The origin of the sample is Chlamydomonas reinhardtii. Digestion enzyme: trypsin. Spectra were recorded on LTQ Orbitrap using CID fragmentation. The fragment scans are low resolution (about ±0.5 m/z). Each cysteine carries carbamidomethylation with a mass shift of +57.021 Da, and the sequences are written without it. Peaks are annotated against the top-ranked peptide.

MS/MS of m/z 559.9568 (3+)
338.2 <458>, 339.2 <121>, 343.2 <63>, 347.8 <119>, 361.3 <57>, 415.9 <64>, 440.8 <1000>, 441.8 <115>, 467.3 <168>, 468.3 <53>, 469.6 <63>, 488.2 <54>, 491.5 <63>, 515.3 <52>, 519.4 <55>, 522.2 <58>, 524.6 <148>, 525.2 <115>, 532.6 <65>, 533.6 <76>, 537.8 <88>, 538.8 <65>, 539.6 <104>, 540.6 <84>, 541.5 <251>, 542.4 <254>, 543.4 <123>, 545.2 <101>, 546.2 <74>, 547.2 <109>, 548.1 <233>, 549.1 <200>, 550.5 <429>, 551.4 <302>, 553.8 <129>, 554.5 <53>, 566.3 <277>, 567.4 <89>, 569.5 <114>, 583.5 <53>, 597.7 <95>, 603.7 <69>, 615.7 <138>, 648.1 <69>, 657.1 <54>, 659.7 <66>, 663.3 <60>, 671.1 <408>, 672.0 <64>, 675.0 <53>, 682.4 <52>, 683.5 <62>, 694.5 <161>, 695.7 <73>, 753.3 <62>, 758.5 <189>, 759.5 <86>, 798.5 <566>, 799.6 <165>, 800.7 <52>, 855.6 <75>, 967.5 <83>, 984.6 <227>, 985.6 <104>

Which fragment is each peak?
y7^2 at 440.8 | b7 at 798.5 | y2 at 338.2 | b12^2 at 671.1 | y4 at 566.3 | b10-H2O^2 at 548.1 | b9 at 984.6 | y3 at 467.3 | b7 13C at 799.6 | y5 at 694.5 | y5^2 at 347.8 | b5 at 569.5 | b9 13C at 985.6 | y4 13C at 567.4 | b8 at 855.6 | y5 13C at 695.7 | b6 at 683.5 | y3 13C at 468.3

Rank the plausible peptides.
RIAVENDGEKVEYR - 0.99

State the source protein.
rRNA 2'-O-methyltransferase fibrillarin (CHLRE_02g077300v5, A8IA86), residues 116 to 129.

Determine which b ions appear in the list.
b5, b6, b7, b8, b9 and b12.

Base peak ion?
At m/z 440.8 the ion is y7^2, which denotes the last 7 residues (GEKVEYR), charge 2+.

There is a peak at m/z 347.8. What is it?
The peak at m/z 347.8 comes from y5^2, that is, the last 5 residues (KVEYR), charge 2+.